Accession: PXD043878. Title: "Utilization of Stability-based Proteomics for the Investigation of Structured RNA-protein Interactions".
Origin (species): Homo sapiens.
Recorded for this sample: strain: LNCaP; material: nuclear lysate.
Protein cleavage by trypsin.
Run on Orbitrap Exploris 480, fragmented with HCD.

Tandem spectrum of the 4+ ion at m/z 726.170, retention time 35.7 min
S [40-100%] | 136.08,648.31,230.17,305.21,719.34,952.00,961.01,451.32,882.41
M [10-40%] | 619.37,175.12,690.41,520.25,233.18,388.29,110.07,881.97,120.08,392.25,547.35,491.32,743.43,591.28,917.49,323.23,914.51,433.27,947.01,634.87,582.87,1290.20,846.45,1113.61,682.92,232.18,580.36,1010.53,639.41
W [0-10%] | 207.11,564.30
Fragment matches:
136.08  Y immonium
305.21  tag ion
961.01  y14-NH3++
451.32  y1
547.35  b4++
743.43  y3
433.27  b1
634.87  y7++
582.87  b5++
682.92  b7++
580.36  y2
1010.53  y15-NH3++
639.41  b6++
Likeliest peptide: (+304.21)-QK(+304.21)VEALSPGDRQQIYEK(+304.21)
Probability: 99%
Theoretical neutral mass: 2900.6541 Da | Matched intensity: 33% | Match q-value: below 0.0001 | Residues the ladder does not order: K2-E4, P8-D10, R11-I14